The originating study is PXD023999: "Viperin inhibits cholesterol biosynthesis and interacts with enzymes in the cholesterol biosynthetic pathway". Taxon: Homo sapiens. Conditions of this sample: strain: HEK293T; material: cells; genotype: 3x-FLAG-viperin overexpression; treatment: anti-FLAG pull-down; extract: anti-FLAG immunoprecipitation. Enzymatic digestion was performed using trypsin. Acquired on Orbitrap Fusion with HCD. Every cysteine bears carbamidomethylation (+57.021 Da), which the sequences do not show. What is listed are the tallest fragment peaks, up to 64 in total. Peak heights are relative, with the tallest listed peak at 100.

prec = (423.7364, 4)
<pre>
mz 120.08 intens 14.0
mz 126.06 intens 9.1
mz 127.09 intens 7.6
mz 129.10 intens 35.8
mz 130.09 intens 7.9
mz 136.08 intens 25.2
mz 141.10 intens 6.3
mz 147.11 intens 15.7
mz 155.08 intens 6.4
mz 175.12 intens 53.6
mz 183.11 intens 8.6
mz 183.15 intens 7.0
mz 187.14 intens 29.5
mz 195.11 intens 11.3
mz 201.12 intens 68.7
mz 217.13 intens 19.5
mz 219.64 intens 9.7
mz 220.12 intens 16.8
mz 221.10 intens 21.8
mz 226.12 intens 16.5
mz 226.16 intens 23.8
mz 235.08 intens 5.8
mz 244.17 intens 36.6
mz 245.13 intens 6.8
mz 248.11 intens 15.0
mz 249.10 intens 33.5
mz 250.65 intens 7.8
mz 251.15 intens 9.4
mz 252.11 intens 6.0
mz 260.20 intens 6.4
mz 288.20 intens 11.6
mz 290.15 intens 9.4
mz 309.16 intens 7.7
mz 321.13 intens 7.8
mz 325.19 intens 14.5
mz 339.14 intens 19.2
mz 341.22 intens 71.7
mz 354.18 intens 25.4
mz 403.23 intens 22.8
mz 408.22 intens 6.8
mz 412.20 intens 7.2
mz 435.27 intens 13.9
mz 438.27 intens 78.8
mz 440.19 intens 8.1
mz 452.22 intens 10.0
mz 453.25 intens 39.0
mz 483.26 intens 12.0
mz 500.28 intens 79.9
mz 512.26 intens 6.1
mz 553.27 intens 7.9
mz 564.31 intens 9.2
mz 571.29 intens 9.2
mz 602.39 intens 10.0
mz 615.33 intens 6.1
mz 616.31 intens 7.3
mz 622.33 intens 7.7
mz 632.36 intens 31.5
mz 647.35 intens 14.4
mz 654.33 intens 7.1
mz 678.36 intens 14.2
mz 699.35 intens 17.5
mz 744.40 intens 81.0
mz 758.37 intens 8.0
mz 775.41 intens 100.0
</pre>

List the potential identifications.
* TSNHLLGPKPFPLDR 0.99

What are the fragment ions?
175.12 -> y1 +R; 290.15 -> y2 +D; 403.23 -> y3 +L; 500.28 -> y4 +P; 250.65 -> y4^2; 647.35 -> y5 +F; 744.40 -> y6 +P; 440.19 -> b4; 553.27 -> b5 +L; 483.26 -> y4-NH3; 412.20 -> a4; 321.13 -> internal SNH-H2O; 339.14 -> internal SNH; 452.22 -> internal SNHL; 120.08 -> Imm-F
Looks chimeric with: DLQHPNEFIR, 3+, precursor 423.55. Ions: 288.20 -> y2; 435.27 -> y3; 564.31 -> y4; 678.36 -> y5; 775.41 -> y6